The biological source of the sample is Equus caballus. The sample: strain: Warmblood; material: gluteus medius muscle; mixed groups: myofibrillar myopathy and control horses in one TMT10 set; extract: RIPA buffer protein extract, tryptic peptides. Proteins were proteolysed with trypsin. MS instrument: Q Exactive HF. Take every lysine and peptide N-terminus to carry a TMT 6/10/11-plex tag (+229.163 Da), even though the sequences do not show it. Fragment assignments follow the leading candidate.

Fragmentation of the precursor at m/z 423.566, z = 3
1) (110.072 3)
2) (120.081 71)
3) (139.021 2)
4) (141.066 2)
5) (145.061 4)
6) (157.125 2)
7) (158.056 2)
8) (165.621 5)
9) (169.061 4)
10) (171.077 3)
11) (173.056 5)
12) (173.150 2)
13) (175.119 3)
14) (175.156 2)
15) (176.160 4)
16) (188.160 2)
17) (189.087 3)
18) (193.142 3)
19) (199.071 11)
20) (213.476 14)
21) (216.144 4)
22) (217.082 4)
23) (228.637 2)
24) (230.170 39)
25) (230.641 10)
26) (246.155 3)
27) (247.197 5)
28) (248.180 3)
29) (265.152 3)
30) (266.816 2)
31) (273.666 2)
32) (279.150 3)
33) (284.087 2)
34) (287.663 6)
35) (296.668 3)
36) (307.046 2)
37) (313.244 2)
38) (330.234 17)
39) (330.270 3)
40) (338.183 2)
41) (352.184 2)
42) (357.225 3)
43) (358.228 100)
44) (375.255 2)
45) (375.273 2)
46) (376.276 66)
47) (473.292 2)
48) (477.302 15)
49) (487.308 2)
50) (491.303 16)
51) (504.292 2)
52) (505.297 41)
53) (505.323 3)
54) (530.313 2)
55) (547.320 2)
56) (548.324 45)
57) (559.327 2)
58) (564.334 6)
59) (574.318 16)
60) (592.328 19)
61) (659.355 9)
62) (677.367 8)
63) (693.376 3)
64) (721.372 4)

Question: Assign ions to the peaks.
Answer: 358.228 (b1), 120.081 (imm. F), 376.276 (y1), 548.324 (y3), 505.297 (b2), 230.170 (intact tag), 592.328 (b3), 330.234 (a1), 574.318 (b3-H2O), 491.303 (y2), 477.302 (a2), 199.071 (internal-SE-H2O), 659.355 (y4-H2O), 677.367 (y4), 564.334 (a3), 173.056 (internal-GD), 217.082 (internal-SE), 721.372 (b4), 145.061 (internal-GD-CO), 693.376 (a4), 189.087 (internal-SE-CO), 246.155 (y2²⁺), 473.292 (y2-H2O), 530.313 (y3-H2O)

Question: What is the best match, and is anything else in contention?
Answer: QFSEGDK
Chance of being right: 99%
Close rivals: none close

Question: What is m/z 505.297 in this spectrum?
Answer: m/z: 505.297 | Ion: b2 | Description: the first 2 residues (QF), charge 1+

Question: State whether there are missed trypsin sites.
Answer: No site was missed.

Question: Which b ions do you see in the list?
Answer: b1, b2, b3 and b4.

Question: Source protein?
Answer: Phosphoglucomutase-1 (PGM1, F6X8Q2), residues 458 to 464.